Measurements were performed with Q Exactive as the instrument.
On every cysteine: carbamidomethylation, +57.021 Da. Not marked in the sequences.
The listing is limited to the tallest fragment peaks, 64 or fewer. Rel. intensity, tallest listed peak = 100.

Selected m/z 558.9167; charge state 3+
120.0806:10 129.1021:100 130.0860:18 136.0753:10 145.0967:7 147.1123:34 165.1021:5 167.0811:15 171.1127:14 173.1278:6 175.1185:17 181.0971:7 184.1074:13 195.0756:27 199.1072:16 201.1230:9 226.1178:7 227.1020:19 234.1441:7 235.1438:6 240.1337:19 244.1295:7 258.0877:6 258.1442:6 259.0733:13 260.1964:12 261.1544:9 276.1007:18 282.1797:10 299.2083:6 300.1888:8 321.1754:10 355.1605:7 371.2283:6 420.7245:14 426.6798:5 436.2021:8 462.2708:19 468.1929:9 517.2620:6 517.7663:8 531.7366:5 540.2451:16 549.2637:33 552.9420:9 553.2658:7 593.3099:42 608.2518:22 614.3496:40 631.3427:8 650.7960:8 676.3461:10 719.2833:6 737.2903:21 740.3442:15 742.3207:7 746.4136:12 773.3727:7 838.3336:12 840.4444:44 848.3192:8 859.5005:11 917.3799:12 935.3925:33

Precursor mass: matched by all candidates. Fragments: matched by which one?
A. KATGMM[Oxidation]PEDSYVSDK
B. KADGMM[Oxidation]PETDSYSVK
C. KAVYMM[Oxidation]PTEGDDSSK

C
b and y ions that find a matching peak: 1 for A, 1 for B and 12 for C.

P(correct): 95%
Labelled peaks:
- y1-H2O, 129.10
- y1-NH3, 130.09
- immonium Y, 136.08
- y1, 147.11
- y2, 234.14
- b3-NH3, 282.18
- b3, 299.21
- y3, 321.18
- y4, 436.20
- b4, 462.27
- b5, 593.31
- y6, 608.25
- b6-CH4SO, 676.35
- y7-H2O, 719.28
- y7, 737.29
- b6, 740.34
- y8, 838.33
- y9-H2O, 917.38
- y9, 935.39